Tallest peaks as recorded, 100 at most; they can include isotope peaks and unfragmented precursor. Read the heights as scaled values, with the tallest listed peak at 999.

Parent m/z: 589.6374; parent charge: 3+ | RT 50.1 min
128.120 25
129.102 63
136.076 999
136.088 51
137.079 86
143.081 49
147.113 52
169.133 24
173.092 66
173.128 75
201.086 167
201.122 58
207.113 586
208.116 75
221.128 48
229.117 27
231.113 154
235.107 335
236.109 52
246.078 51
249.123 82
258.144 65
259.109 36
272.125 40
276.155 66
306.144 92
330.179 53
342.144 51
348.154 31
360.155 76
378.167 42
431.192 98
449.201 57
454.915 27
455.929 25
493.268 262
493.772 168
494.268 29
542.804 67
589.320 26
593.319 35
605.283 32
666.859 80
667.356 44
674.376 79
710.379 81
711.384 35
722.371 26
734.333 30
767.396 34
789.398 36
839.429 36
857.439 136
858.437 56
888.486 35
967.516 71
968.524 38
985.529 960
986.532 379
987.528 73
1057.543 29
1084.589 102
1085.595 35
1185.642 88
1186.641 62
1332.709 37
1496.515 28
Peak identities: y1 +K (147.113); y2 +E (276.155); y5 +RIE (674.376); y6 +D (789.398); y7 +V (888.486); y8 +P (985.529); y8(2+) (493.268); y9 +V (1084.589); y9(2+) (542.804); y10 +T (1185.642); y10(2+) (593.319); y11 +F (1332.709); y11(2+) (666.859); b2 +YA (235.107); b3 +A (306.144); y1-18 (129.102); y2-18 (258.144); y8-18 (967.516); y12-18(2+) (722.371); a2 (207.113); internal-AA (143.081); internal-AE-28 (173.092); internal-TV-28 (173.128); internal-AE (201.086); internal-TV (201.122); internal-FT-28 (221.128); internal-FT-18 (231.113); internal-FT (249.123); internal-AAE (272.125); internal-AEF (348.154); internal-EFT-18 (360.155); internal-EFT (378.167); internal-AEFT (449.201); internal-PVDRIE (710.379); immonium Y (136.076); immonium Y M+1 (137.079); a2 M+1 (208.116); b2 M+1 (236.109); y8(2+) M+1 (493.772); y11(2+) M+1 (667.356); internal-PVDRIE M+1 (711.384); y8-18 M+1 (968.524); y8 M+1 (986.532); y8 M+2 (987.528); y9 M+1 (1085.595); y10 M+1 (1186.641)
Best hit: YAAEFTVPVDRIEEK
Reliability: confident, 99%
Modified residues: none | Monoisotopic mass: 1765.8887 Da | Mass error: +1.0 ppm | Explained intensity: 87% | Bond coverage: 11 of 14 | Precursor neutral mass: 1765.890 Da | Order not shown by the fragments: Y1-A2, R11-E13

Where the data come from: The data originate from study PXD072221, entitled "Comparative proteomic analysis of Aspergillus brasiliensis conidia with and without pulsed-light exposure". The sample originates from Aspergillus brasiliensis CBS 101740. The sample: strain: CBS 101740; material: conidia; treatment: pulsed light; dose: 1.24 J/cm2. The digestion used trypsin. Acquired on Q Exactive HF.